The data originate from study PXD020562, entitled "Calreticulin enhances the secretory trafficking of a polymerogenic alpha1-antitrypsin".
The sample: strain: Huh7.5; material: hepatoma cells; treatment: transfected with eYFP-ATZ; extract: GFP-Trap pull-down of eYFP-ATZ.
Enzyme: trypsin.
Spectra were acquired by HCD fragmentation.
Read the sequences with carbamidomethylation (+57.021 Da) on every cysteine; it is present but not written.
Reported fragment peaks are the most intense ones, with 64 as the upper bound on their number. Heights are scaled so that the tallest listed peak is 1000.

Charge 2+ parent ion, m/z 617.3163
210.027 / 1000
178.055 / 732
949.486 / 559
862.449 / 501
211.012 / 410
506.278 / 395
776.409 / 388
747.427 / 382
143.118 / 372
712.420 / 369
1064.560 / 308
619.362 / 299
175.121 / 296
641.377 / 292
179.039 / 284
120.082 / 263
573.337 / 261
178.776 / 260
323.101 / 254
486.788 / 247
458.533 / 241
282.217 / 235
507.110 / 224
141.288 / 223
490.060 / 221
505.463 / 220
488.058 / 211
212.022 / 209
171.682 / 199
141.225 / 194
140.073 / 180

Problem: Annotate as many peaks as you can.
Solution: 949.486 [y8], 862.449 [y7], 506.278 [y4], 747.427 [y6], 143.118 [a2], 619.362 [y5], 175.121 [y1]

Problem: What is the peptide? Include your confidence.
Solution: GLNSDQLSMLR
ID confidence: near certain, 99%

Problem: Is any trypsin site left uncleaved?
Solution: No site was missed.